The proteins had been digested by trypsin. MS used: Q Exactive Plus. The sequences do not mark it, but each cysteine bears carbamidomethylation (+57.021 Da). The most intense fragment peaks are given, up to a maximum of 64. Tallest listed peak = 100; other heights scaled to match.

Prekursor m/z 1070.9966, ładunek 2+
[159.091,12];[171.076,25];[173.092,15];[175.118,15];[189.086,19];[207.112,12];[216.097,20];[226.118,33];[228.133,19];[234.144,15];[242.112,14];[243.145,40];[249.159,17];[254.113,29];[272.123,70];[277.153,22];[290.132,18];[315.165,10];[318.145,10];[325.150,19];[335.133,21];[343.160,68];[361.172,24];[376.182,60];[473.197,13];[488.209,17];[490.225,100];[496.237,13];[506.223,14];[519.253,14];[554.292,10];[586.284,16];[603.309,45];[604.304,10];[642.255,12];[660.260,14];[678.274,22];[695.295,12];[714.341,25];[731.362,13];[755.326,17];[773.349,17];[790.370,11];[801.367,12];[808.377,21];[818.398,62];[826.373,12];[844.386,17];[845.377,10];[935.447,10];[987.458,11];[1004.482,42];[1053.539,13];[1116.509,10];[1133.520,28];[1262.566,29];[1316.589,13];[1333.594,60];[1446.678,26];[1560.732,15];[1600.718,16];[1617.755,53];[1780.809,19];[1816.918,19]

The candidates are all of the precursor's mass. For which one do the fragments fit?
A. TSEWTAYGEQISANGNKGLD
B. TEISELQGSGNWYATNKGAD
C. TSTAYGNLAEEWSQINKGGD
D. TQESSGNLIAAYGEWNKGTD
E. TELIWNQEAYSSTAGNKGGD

C

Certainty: 0.99
Peak assignments: 159.091: imm W, 171.076: b2-18, 173.092: internal TA, 189.086: b2, 216.097: internal SQ, 228.133: internal NL, 243.145: internal NK, 272.123: b3-18, 290.132: b3, 335.133: internal YGN, 343.160: b4-18, 361.172: b4, 376.182: y4, 473.197: y5-17, 490.225: y5, 506.223: b5-18, 586.284: y6-17, 603.309: y6, 678.274: b7-17, 695.295: b7, 714.341: y7-17, 731.362: y7, 790.370: b8-18, 801.367: y8-17, 808.377: b8, 818.398: y8, 987.458: y9-17, 1004.482: y9, 1116.509: y10-17, 1133.520: y10, 1262.566: y11, 1316.589: y12-17, 1333.594: y12, 1446.678: y13, 1560.732: y14, 1600.718: y15-17, 1617.755: y15, 1780.809: y16